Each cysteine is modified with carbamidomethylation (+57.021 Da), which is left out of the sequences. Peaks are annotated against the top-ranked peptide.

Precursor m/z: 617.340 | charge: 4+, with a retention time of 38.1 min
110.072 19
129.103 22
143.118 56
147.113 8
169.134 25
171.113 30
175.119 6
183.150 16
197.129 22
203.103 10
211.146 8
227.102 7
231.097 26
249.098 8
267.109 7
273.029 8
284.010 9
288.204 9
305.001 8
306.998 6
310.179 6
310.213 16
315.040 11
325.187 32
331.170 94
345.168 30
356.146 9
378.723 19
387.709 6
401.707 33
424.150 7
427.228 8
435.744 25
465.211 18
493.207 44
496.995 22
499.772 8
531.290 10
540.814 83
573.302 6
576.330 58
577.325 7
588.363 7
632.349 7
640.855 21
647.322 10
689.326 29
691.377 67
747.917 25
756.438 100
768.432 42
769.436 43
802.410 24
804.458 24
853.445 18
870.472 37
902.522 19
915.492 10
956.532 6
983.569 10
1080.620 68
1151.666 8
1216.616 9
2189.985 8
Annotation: y4 (531.29) | y6 (756.44) | y6 2+ (378.72) | y7 (870.47) | y7 2+ (435.74) | y8 (983.57) | y9 (1080.62) | y9 2+ (540.81) | y10 (1151.67) | y10 2+ (576.33) | y11 2+ (640.86) | y12 2+ (691.38) | y13 2+ (747.92) | y14 2+ (804.46) | b2 (171.11) | y7-NH3 (853.45) | y7-NH3 2+ (427.23) | a2 (143.12) | int PI-CO (183.15) | int TE-CO (203.10) | int PI (211.15) | int TE (231.10) | int EH-H2O (249.10) | int EH (267.11) | int PLN (325.19) | int PDEHPI (689.33) | immonium H (110.07)
Proposed peptide: VAPDEHPILLTEAPLNPKINRE (0.99)
Modifications: none
Elemental formula: C110H180N30O34
Matched intensity: 56%
Source protein: Beta-actin-like protein 2 (ACTBL2, Q562R1)
Protein's organism: Homo sapiens
Order not shown by the fragments: V1-A2, P3-I8, P17-K18, I19-E22

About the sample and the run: The biological source of the sample is Homo sapiens. Spectra were acquired by HCD fragmentation.